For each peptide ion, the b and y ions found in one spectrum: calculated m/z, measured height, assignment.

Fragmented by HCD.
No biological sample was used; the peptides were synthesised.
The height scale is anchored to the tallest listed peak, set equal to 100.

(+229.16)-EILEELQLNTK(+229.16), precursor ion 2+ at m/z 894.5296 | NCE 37
[359.213,100] b1
[376.276,41] y1
[472.297,71] b2
[473.300,8] y6²⁺
[477.323,36] y2
[585.381,49] b3
[591.366,47] y3
[602.343,1] y8²⁺
[704.450,42] y4
[714.424,57] b4
[715.427,13] y10²⁺
[832.509,31] y5
[843.466,85] b5
[945.593,25] y6
[956.550,41] b6
[1074.636,20] y7
[1084.609,46] b7
[1197.693,16] b8
[1203.678,21] y8
[1311.736,8] b9
[1316.762,21] y9
[1412.783,5] b10
[1429.846,11] y10

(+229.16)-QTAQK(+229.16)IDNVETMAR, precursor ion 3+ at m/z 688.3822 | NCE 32
[175.119,34] y1
[246.156,2] y2
[358.229,18] b1
[377.197,2] y3
[459.276,6] b2
[478.244,21] y4
[508.319,16] b5²⁺
[530.314,5] b3
[564.861,16] b6²⁺
[607.287,5] y5
[622.374,100] b7²⁺
[658.372,6] b4
[679.396,24] b8²⁺
[703.387,5] y10²⁺
[706.355,3] y6
[728.930,14] b9²⁺
[767.416,5] y11²⁺
[793.451,30] b10²⁺
[802.935,8] y12²⁺
[820.398,36] y7
[843.975,12] b11²⁺
[853.459,17] y13²⁺
[909.495,11] b12²⁺
[935.425,7] y8
[945.014,14] b13²⁺
[1048.509,4] y9

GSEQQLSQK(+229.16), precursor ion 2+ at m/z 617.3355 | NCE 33
[145.061,2] b2
[274.103,5] b3
[376.276,28] y1
[402.162,8] b4
[416.758,2] y5²⁺
[480.787,2] y6²⁺
[504.334,25] y2
[530.221,9] b5
[591.366,100] y3
[643.305,5] b6
[704.450,49] y4
[730.337,2] b7
[832.509,24] y5
[960.568,3] y6

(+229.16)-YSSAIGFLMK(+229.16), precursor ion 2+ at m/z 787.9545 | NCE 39
[376.276,100] y1
[393.234,69] b1
[480.266,34] b2
[507.316,62] y2
[567.298,53] b3
[620.400,33] y3
[638.335,89] b4
[751.419,42] b5
[767.469,15] y4
[808.440,44] b6
[824.490,56] y5
[937.574,18] y6
[955.509,31] b7
[1008.611,9] y7
[1068.593,20] b8
[1095.643,9] y8
[1182.675,16] y9
[1199.633,7] b9

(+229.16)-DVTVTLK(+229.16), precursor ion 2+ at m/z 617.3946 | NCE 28
[345.197,100] b1
[376.276,94] y1
[444.266,87] b2
[489.360,34] y2
[545.313,60] b3
[590.407,94] y3
[644.382,65] b4
[689.476,43] y4
[745.429,36] b5
[790.524,73] y5
[858.513,32] b6
[889.592,44] y6

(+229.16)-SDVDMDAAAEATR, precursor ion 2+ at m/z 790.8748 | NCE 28
[175.119,28] y1
[317.202,13] b1
[347.204,33] y3
[432.229,63] b2
[531.298,15] b3
[547.283,8] y5
[646.325,84] b4
[689.358,100] y7
[804.385,7] y8
[892.392,83] b6
[935.425,72] y9
[963.429,11] b7
[1034.466,13] b8
[1050.452,16] y10
[1149.521,34] y11
[1234.546,20] b10
[1264.547,12] y12
[1305.583,11] b11
[1406.631,9] b12

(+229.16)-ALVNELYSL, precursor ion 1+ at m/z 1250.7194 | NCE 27
[301.207,15] b1
[414.291,34] b2
[513.360,54] b3
[627.403,24] b4
[756.445,75] b5
[869.529,100] b6
[950.519,1] y8
[1032.593,76] b7
[1119.625,35] b8